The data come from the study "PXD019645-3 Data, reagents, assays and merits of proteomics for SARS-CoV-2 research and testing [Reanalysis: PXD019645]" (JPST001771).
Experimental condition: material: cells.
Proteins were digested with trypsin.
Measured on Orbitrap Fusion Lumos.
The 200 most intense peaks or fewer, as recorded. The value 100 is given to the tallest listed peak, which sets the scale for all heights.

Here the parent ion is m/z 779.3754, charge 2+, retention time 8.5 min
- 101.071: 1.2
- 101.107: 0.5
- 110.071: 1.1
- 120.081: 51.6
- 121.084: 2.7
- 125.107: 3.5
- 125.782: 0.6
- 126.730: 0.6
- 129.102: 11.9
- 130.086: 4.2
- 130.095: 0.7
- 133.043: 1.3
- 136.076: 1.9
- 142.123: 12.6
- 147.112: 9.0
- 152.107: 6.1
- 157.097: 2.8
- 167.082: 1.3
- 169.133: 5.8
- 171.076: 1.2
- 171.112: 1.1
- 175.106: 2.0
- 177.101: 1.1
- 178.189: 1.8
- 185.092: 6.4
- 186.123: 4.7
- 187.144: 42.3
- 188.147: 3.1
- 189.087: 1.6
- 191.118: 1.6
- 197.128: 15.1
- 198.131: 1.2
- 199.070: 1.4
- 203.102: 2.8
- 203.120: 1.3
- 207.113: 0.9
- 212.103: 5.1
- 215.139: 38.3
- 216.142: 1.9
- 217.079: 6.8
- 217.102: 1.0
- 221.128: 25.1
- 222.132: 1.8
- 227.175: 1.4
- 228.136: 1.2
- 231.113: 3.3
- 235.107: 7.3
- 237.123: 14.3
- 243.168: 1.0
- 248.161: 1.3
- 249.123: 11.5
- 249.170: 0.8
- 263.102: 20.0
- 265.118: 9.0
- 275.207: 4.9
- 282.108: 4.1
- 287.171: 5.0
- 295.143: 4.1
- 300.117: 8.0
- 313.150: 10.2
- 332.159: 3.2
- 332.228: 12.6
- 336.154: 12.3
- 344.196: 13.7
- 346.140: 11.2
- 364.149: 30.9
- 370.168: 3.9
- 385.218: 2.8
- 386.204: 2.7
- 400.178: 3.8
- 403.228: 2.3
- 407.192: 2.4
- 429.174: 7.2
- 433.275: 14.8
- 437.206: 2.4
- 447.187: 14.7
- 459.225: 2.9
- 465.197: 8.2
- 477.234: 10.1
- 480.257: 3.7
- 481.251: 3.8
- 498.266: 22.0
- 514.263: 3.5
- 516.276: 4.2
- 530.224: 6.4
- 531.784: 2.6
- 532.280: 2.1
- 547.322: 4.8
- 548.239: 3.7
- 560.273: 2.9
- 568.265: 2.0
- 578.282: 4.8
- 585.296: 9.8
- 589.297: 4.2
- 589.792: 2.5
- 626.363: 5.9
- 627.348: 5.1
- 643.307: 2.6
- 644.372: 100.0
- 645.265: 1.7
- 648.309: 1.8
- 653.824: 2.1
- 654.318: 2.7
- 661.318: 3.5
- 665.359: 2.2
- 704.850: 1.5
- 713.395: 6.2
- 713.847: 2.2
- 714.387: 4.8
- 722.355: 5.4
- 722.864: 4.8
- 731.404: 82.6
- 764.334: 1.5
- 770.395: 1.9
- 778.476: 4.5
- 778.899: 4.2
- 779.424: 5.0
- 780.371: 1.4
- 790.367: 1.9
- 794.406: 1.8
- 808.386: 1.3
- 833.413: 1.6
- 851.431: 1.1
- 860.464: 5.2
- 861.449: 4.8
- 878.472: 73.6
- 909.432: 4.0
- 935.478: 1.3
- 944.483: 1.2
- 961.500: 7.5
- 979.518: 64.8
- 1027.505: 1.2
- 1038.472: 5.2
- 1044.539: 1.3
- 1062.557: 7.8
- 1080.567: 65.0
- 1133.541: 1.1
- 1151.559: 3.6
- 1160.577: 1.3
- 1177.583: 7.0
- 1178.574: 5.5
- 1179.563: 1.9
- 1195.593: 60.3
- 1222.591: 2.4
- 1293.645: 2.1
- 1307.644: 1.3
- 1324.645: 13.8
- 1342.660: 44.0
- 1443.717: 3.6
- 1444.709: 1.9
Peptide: TYAAIEDEYVQQK
Reliability: 90%
Elemental formula: C69H104N16O25; Calculated monoisotopic mass: 1556.7359 Da; Bond coverage: 9 of 12; Measured neutral mass: 1556.736 Da; Order not fixed by the main ion series: T1-Y2, Y9-V10
Fragment annotation: 101.071: immonium Q, 101.107: immonium K, 129.102: y(1)-H2O, 130.086: y(1)-NH3, 136.076: immonium Y, 147.112: y(1), 237.123: a(2), 265.118: b(2), 336.154: b(3), 385.218: y(3)-H2O, 386.204: y(3)-NH3, 403.228: y(3), 407.192: b(4), 665.359: y(5), 764.334: b(7), 794.406: y(6), 909.432: y(7), 1038.472: y(8), 1133.541: y(9)-H2O, 1151.559: y(9), 1222.591: y(10), 1293.645: y(11)